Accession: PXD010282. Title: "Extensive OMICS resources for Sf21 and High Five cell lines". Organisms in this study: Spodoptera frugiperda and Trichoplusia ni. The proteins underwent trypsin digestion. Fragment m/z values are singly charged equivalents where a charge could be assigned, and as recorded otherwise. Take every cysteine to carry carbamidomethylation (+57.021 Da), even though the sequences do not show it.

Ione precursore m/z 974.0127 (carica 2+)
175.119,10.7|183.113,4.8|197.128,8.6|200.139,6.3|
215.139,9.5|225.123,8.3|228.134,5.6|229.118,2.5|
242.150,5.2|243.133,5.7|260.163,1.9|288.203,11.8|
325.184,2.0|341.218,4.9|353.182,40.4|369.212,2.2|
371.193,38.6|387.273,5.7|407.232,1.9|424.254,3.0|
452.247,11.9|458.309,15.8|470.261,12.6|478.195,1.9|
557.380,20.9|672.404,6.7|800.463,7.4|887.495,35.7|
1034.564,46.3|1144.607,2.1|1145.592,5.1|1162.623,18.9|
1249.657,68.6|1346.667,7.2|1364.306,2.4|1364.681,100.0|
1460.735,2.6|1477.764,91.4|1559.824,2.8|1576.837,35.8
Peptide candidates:
1. ELQVLDSQFSQDVAVLR (confidence 99%)
Mods: none | Calculated mass: 1946.0109 Da | Mass error: -0.0 ppm | Matched intensity: 96% | Source protein: RAB6-interacting golgin (LOC113497599, A0A7E5VXC8) | Measured neutral mass: 1946.011 Da | Order not shown by the fragments: E1-L2
What each peak is: y1 at 175.12; internal QV-CO at 200.14; a2 at 215.14; b2-H2O at 225.12; internal QV at 228.13; internal LD at 229.12; internal LQ at 242.15; b2 at 243.13; y2 at 288.20; internal LQV at 341.22; b3-H2O at 353.18; b3 at 371.19; y3 at 387.27; b4-H2O at 452.25; y4 at 458.31; b4 at 470.26; internal DSQF at 478.20; y5 at 557.38; y6 at 672.40; y7 at 800.46; y8 at 887.50; y9 at 1034.56; y10-H2O at 1144.61; y10-NH3 at 1145.59; y10 at 1162.62; y11 at 1249.66; y12-H2O at 1346.67; y12 at 1364.68; y13-NH3 at 1460.74; y13 at 1477.76; y14 at 1576.84